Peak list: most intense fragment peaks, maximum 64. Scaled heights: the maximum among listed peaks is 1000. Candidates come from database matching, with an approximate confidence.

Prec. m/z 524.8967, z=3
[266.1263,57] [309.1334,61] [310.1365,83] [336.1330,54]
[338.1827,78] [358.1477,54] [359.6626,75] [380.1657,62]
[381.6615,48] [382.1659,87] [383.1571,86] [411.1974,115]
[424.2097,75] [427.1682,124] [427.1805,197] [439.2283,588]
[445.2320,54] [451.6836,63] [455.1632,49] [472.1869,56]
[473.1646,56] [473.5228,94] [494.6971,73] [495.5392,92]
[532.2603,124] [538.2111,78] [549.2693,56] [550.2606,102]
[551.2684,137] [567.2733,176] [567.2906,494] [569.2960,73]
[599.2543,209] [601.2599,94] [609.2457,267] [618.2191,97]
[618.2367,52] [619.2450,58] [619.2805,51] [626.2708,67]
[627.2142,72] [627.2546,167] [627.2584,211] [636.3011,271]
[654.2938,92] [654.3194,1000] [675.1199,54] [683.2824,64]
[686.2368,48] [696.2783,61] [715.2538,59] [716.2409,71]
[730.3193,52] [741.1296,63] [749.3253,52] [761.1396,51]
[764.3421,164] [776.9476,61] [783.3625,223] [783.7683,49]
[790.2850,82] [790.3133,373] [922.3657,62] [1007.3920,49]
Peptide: TAHN[-17.0265]GYYESQTYR
Conf.: 70%
Interpreted peaks:
- y2, 338.1827
- y3, 439.2283
- b9-H2O++, 494.6971
- y4-H2O, 549.2693
- y4-NH3, 550.2606
- y4, 567.2906
- a6, 599.2543
- b6-H2O, 609.2457
- b6, 627.2546
- y5-H2O, 636.3011
- y5, 654.3194
- y6, 783.3625
- b7, 790.3133

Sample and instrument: The analysed material came from Caulobacter vibrioides NA1000. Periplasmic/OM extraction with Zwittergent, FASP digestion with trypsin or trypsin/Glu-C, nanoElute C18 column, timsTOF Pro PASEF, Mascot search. Recorded for this sample: strain: NA1000; medium: PYE. For digestion, trypsin was used. Acquisition was done on timsTOF Pro.